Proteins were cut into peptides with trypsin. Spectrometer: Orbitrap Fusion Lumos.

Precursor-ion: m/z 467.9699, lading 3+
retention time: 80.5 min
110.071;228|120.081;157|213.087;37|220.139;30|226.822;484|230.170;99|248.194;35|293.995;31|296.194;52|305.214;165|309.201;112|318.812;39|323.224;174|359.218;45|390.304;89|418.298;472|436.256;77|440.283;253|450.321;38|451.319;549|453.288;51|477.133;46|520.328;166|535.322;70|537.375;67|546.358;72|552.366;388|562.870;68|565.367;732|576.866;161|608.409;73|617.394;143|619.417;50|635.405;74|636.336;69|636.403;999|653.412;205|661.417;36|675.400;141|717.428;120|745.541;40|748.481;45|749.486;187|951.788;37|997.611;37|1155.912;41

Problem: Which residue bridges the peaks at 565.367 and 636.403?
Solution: They sit 71.036 apart, and that matches alanine (A) (residue mass 71.037).

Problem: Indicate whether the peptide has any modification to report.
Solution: Yes, a TMTpro tag on the N-terminus and a TMTpro tag on K7.

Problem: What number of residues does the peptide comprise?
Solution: It has 7 residues.

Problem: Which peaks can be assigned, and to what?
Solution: y1+ 451.319; y2+ 552.366; y3+ 653.412; b1+ 418.298; b2+ 565.367; b3+ 636.403; b4+ 749.486; y3-H2O+ 635.405; y4-H2O+ 748.481; a1+ 390.304; a2+ 537.375; a3+ 608.409; imm(F) 120.081; tag ion 305.214

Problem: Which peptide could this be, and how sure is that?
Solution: {"[TMTpro]-LFALTTK[TMTpro]": 0.98}